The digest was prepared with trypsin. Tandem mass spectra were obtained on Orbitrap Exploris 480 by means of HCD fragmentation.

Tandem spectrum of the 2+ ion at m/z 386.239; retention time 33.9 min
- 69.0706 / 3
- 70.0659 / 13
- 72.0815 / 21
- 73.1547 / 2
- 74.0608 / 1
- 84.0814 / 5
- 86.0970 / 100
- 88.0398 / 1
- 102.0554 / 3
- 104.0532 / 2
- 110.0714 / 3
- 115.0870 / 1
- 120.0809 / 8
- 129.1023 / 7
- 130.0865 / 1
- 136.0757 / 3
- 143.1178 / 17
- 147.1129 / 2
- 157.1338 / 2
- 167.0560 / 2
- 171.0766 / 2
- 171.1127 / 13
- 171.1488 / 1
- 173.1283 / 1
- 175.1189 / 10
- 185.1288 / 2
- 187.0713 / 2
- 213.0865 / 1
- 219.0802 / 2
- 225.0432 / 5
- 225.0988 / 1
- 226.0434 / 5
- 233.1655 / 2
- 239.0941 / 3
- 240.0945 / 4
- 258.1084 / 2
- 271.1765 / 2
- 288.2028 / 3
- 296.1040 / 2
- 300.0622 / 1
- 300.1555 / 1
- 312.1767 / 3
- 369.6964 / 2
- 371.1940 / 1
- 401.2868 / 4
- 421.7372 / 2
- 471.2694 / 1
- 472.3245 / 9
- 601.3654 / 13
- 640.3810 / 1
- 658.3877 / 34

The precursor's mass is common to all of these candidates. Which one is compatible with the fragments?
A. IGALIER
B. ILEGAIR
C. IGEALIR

C

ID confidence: very strong, 98%
Ion assignments:
86.0970 → immonium L/I
102.0554 → immonium E
143.1178 → a2+
157.1338 → internal AL-CO
171.1127 → b2+
175.1189 → y1+
185.1288 → internal AL
187.0713 → internal GE
258.1084 → internal GEA
271.1765 → y2-NH3+
288.2028 → y2+
300.1555 → b3+
371.1940 → b4+
401.2868 → y3+
472.3245 → y4+
601.3654 → y5+
640.3810 → y6-H2O+
658.3877 → y6+